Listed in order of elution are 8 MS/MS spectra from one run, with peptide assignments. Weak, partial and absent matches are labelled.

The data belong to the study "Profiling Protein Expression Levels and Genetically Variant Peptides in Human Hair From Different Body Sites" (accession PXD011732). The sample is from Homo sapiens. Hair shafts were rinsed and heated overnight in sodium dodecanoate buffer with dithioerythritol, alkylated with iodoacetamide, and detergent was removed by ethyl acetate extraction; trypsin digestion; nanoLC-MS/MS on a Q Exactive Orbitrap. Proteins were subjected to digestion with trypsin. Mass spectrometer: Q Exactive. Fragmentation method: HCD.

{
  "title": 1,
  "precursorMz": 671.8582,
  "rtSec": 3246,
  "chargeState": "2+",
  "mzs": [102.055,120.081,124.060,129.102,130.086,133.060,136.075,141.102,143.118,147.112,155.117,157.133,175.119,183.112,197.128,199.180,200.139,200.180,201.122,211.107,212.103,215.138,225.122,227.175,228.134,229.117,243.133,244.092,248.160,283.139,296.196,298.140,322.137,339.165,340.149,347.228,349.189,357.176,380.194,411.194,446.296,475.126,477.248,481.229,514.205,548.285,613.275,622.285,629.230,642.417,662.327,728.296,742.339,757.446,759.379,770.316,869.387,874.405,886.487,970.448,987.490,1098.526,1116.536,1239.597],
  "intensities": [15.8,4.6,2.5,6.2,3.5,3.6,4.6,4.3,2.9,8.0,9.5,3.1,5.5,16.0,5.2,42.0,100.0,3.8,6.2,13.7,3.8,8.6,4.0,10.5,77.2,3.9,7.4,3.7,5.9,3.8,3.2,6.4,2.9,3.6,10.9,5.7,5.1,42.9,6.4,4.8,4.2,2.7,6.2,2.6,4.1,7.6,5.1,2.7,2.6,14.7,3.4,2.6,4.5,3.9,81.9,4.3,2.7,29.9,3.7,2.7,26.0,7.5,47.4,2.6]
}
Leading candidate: LLN[Deamidated]DEDPVVVTK (firm)
Peaks accounted for:
- 102.055: imm(E)
- 129.102: y1-H2O
- 130.086: y1-NH3
- 147.112: y1
- 199.180: a2
- 227.175: b2
- 248.160: y2
- 296.196: internal-PVV
- 347.228: y3
- 446.296: y4
- 475.126: internal-N[Deamidated]DED
- 642.417: y6
- 757.446: y7
- 886.487: y8
- 1098.526: y10-H2O
- 1116.536: y10

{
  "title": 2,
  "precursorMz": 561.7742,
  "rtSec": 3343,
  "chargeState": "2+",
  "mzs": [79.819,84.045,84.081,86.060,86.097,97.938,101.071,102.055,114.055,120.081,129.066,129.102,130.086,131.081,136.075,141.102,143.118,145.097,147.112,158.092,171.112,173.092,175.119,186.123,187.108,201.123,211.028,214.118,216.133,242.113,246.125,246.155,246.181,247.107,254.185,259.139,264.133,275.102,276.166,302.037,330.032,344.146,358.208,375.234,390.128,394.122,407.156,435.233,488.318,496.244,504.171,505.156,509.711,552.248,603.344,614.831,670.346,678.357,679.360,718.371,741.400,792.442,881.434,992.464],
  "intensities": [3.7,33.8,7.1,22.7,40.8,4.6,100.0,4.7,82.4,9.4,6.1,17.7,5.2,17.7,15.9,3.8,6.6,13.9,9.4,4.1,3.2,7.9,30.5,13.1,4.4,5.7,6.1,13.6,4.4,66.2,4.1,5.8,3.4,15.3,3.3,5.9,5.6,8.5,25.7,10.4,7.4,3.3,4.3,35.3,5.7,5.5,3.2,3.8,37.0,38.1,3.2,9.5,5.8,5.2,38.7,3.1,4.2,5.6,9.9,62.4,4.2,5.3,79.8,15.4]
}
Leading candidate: [Acetyl]-AQYDDIVTR (good)
Peaks accounted for:
- 84.045: imm(Q-NH3)
- 86.060: a1
- 86.097: imm(L/I)
- 101.071: imm(Q)
- 114.055: b1
- 136.075: imm(Y)
- 158.092: y1-NH3
- 175.119: y1
- 201.123: internal-VT
- 214.118: a2
- 242.113: b2
- 259.139: y2-NH3
- 276.166: y2
- 344.146: internal-DDI
- 358.208: y3-NH3
- 375.234: y3
- 394.122: internal-YDD
- 407.156: internal-QYD
- 488.318: y4
- 496.244: y8-H2O++
- 603.344: y5
- 718.371: y6
- 881.434: y7
- 992.464: y8-NH3

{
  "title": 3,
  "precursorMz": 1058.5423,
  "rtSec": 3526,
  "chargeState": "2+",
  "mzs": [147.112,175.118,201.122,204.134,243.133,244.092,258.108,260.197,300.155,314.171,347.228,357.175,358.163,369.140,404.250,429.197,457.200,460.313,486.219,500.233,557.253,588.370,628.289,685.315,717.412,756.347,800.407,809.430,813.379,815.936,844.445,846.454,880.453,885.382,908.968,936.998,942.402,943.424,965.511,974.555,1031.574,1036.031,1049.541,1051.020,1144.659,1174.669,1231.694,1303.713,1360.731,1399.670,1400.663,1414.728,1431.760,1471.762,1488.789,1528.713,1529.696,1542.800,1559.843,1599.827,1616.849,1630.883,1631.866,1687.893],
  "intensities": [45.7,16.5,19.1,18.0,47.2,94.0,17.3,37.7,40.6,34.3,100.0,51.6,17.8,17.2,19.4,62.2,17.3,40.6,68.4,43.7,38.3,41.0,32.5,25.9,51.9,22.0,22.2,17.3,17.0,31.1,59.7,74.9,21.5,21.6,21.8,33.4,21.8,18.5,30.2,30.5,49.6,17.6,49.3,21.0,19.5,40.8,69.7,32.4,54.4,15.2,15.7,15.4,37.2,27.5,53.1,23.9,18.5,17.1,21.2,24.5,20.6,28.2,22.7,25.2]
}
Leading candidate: ADLEAQQESLK[Carbamidomethyl]EEQLSLK (tentative); alternatively [Carbamidomethyl]-ADLEAQQESLKEEQLSLK (speculative)
The peaks do not settle the modification site.
Peaks accounted for (best match):
- 147.112: y1
- 201.122: internal-SL
- 243.133: internal-LE
- 258.108: internal-QE
- 260.197: y2
- 300.155: b3
- 314.171: internal-LEA
- 347.228: y3
- 358.163: internal-DLE
- 429.197: b4
- 457.200: internal-EAQQ
- 460.313: y4
- 500.233: b5
- 588.370: y5
- 628.289: b6
- 717.412: y6
- 756.347: b7
- 800.407: y13-NH3++
- 844.445: y14++
- 846.454: y7
- 908.968: y15++
- 965.511: y16++
- 1031.574: y8
- 1049.541: parent-H2O++
- 1144.659: y9
- 1231.694: y10
- 1360.731: y11
- 1399.670: b12
- 1400.663: b12 isotope
- 1471.762: y12-NH3
- 1488.789: y12
- 1528.713: b13
- 1599.827: y13-NH3
- 1616.849: y13
- 1687.893: y14

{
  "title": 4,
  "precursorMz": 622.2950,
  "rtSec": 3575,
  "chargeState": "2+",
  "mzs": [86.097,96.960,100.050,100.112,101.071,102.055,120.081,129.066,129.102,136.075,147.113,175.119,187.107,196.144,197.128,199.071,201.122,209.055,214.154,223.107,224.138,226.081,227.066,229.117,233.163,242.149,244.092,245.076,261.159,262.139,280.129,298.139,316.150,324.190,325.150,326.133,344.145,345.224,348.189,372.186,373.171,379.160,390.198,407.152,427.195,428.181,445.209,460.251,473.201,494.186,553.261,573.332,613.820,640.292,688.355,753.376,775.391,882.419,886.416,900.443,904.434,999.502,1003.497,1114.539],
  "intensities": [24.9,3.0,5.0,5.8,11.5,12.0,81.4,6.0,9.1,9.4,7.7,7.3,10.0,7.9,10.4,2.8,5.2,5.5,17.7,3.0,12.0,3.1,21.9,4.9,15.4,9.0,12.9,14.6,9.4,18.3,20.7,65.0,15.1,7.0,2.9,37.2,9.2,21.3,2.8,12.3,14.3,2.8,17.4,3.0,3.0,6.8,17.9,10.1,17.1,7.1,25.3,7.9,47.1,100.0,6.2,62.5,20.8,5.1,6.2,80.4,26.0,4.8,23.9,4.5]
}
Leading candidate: EN[Deamidated]VFLSYQDK (firm)
Peaks accounted for:
- 86.097: imm(L/I)
- 101.071: imm(Q)
- 102.055: a1
- 120.081: imm(F)
- 129.102: y1-H2O
- 136.075: imm(Y)
- 147.113: y1
- 201.122: internal-LS
- 227.066: b2-H2O
- 233.163: internal-FL-CO
- 244.092: internal-QD
- 245.076: b2
- 261.159: internal-FL
- 262.139: y2
- 316.150: a3
- 326.133: b3-H2O
- 344.145: b3
- 348.189: internal-FLS
- 372.186: y3-H2O
- 373.171: y3-NH3
- 379.160: internal-SYQ
- 390.198: y3
- 407.152: internal-YQD
- 473.201: b4-H2O
- 494.186: internal-SYQD
- 553.261: y4
- 640.292: y5
- 753.376: y6
- 900.443: y7
- 999.502: y8
- 1114.539: y9

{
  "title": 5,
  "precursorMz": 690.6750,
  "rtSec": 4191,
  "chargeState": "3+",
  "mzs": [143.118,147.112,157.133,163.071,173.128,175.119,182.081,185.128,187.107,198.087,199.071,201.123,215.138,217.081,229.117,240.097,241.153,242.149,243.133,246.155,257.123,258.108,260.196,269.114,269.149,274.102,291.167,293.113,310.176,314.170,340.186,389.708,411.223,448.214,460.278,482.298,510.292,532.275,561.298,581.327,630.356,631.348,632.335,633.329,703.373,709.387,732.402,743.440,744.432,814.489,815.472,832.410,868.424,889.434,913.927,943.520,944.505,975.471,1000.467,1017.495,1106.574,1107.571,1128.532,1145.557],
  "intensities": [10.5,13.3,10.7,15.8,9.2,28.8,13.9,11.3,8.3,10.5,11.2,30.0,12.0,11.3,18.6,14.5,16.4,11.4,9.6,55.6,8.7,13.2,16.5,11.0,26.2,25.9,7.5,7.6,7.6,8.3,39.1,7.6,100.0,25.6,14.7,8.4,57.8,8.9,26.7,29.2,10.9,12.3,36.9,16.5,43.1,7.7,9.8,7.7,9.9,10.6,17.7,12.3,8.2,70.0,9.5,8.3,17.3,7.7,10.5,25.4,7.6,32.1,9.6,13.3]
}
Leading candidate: [Delta:H(2)C(2)]-LEAAVAQSEQQGEAALSDAR (good)
Peaks accounted for:
- 157.133: internal-AL-CO
- 173.128: internal-LS-CO
- 175.119: y1
- 185.128: internal-AL
- 199.071: internal-SE-H2O
- 201.123: internal-LS
- 217.081: internal-SE
- 240.097: internal-EQ-H2O
- 241.153: a2
- 242.149: internal-AAV
- 246.155: y2
- 257.123: internal-QQ
- 258.108: internal-EQ
- 269.149: b2
- 274.102: internal-SDA
- 340.186: b3
- 411.223: b4
- 448.214: y4
- 482.298: a5
- 510.292: b5
- 561.298: y5
- 581.327: b6
- 632.335: y6
- 703.373: y7
- 709.387: b7
- 832.410: y8
- 889.434: y9
- 1000.467: y10-NH3
- 1017.495: y10
- 1128.532: y11-NH3
- 1145.557: y11

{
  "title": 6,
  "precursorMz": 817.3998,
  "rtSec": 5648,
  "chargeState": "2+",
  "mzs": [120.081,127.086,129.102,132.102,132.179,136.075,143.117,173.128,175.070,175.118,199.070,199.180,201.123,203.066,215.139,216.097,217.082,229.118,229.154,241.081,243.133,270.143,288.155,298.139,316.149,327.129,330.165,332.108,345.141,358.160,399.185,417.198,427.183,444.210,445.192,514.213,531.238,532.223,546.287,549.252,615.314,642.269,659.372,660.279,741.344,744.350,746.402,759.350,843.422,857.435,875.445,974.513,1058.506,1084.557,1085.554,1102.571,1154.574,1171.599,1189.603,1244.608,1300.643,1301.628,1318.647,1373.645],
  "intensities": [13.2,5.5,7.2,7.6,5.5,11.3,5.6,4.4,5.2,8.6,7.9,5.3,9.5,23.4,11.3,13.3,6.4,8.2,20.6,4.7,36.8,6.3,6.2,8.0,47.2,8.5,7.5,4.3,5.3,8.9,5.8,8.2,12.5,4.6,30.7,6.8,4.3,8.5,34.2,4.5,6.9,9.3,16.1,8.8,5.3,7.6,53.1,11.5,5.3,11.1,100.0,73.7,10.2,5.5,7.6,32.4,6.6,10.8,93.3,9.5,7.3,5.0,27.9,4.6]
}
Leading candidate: SDLESQVESLREEL (firm)
Peaks accounted for:
- 132.102: y1
- 173.128: internal-SL-CO
- 175.070: a2
- 199.070: internal-ES-H2O
- 201.123: internal-SL
- 203.066: b2
- 216.097: internal-SQ
- 217.082: internal-ES
- 229.118: internal-DL
- 243.133: y2-H2O
- 288.155: a3
- 298.139: b3-H2O
- 316.149: b3
- 327.129: internal-ESQ-H2O
- 330.165: internal-LES
- 345.141: internal-ESQ
- 358.160: internal-DLE
- 417.198: a4
- 427.183: b4-H2O
- 444.210: internal-ESQV
- 445.192: b4
- 514.213: b5-H2O
- 532.223: b5
- 546.287: y4
- 642.269: b6-H2O
- 659.372: y5
- 660.279: b6
- 741.344: b7-H2O
- 746.402: y6
- 759.350: b7
- 857.435: y7-H2O
- 875.445: y7
- 974.513: y8
- 1084.557: y9-H2O
- 1085.554: y9-NH3
- 1102.571: y9
- 1171.599: y10-H2O
- 1189.603: y10
- 1244.608: b11
- 1300.643: y11-H2O
- 1301.628: y11-NH3
- 1318.647: y11
- 1373.645: b12

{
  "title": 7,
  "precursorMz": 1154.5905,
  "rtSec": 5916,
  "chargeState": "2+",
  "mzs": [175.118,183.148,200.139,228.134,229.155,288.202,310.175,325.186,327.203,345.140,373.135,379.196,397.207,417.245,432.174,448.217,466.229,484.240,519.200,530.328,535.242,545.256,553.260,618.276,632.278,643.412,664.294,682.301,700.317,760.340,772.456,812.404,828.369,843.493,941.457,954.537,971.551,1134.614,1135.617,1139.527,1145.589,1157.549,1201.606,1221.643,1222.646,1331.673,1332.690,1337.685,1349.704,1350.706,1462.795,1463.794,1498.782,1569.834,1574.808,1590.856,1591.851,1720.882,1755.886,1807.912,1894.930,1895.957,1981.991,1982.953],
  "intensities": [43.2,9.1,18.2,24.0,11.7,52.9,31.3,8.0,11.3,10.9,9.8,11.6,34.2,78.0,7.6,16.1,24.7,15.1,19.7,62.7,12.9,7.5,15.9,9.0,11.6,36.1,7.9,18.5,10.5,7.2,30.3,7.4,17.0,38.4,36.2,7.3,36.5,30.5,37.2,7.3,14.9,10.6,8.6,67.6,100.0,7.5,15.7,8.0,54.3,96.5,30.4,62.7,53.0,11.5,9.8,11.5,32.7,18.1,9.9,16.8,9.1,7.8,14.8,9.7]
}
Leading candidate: QVVSSSEQ[Deamidated]LQSYQAEIIELR (good); alternatively QVVSSSEQLQ[Deamidated]SYQAEIIELR (speculative)
The peaks do not settle the modification site.
Peaks accounted for (best match):
- 175.118: y1
- 200.139: a2
- 228.134: b2
- 288.202: y2
- 310.175: b3-NH3
- 327.203: b3
- 397.207: b4-NH3
- 417.245: y3
- 484.240: b5-NH3
- 530.328: y4
- 643.412: y5
- 700.317: b7-NH3
- 772.456: y6
- 828.369: b8-H2O
- 843.493: y7
- 941.457: b9-H2O
- 954.537: y8-NH3
- 971.551: y8
- 1134.614: y9
- 1135.617: y9 isotope
- 1145.589: parent-H2O++
- 1221.643: y10
- 1222.646: y10 isotope
- 1332.690: y11-NH3
- 1349.704: y11
- 1462.795: y12
- 1574.808: y13-NH3
- 1591.851: y13
- 1720.882: y14
- 1807.912: y15
- 1894.930: y16
- 1981.991: y17

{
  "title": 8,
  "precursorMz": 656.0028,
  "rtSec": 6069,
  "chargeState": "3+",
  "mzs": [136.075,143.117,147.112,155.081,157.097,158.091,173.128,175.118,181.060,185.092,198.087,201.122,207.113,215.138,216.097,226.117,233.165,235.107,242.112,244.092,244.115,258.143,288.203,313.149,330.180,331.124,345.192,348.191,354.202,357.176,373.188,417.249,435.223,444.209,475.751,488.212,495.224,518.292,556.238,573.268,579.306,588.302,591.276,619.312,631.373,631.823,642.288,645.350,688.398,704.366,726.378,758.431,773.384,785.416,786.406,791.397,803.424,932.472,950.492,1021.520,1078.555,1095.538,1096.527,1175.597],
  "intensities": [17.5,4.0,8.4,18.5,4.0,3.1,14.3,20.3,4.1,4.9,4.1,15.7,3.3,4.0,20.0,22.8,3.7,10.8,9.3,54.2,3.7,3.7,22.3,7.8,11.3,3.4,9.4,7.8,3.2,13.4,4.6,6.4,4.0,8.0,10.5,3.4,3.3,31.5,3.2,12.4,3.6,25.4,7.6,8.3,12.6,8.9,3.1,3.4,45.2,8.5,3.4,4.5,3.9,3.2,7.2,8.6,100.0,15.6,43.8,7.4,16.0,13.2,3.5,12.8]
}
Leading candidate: N[Deamidated]QISFISPGAFN[Deamidated]GLTELR (good); alternatively NQ[Deamidated]ISFISPGAFN[Deamidated]GLTELR (speculative)
The peaks do not settle the modification site.
Peaks accounted for (best match):
- 155.081: internal-PG
- 157.097: internal-SP-CO
- 158.091: y1-NH3
- 173.128: internal-IS-CO
- 175.118: y1
- 185.092: internal-SP
- 201.122: internal-IS
- 207.113: internal-SF-CO
- 215.138: internal-LT
- 216.097: a2
- 226.117: internal-PGA
- 235.107: internal-SF
- 242.112: internal-SPG
- 244.092: b2
- 288.203: y2
- 313.149: internal-SPGA
- 330.180: internal-ISF-H2O
- 348.191: internal-ISF
- 357.176: b3
- 373.188: internal-PGAF
- 417.249: y3
- 435.223: internal-SFIS
- 444.209: b4
- 475.751: y8++
- 488.212: internal-PGAFN[Deamidated]
- 518.292: y4
- 573.268: b5-H2O
- 579.306: y11-H2O++
- 588.302: y11++
- 591.276: b5
- 631.373: y5
- 631.823: y12++
- 688.398: y6
- 704.366: b6
- 773.384: b7-H2O
- 785.416: y7-H2O
- 786.406: y7-NH3
- 791.397: b7
- 803.424: y7
- 932.472: y8-H2O
- 950.492: y8
- 1021.520: y9
- 1078.555: y10
- 1175.597: y11